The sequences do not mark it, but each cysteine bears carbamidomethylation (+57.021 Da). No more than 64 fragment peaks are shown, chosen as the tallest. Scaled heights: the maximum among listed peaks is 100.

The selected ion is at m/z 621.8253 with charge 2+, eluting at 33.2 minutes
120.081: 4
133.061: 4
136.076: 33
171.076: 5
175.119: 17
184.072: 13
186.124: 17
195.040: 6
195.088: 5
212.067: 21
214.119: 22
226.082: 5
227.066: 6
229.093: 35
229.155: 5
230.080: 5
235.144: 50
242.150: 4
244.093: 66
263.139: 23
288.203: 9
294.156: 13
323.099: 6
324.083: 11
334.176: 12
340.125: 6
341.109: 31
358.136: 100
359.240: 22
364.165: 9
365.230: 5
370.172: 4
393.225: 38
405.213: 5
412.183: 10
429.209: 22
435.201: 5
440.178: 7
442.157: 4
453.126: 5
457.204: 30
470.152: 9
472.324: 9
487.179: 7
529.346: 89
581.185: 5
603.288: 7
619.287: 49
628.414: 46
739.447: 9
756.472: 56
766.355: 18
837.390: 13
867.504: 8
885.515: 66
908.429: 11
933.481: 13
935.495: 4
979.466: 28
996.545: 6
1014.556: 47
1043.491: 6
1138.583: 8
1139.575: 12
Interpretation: NNEEQVGLAIR 99%
Molecular formula: C51H87N17O19 | Calculated monoisotopic mass: 1241.6364 Da | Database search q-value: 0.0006 | Precursor neutral mass: 1241.636 Da | Residues the ladder does not order: none
Matched peaks:
175.119 y(1)
212.067 b(2)-NH3
226.082 int(NE-H2O)
229.093 b(2)
242.150 int(GLA)
244.093 int(NE)
288.203 y(2)
340.125 b(3)-H2O
341.109 b(3)-NH3
358.136 b(3)
359.240 y(3)
470.152 b(4)-NH3
472.324 y(4)
487.179 b(4)
529.346 y(5)
628.414 y(6)
739.447 y(7)-NH3
756.472 y(7)
867.504 y(8)-H2O
885.515 y(8)
996.545 y(9)-H2O
1014.556 y(9)

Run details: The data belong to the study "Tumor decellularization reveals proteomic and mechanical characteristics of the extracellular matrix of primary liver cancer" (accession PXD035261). Sample species: Homo sapiens. The digestion used trypsin. Precursors were fragmented using HCD; instrument: Orbitrap Fusion Lumos.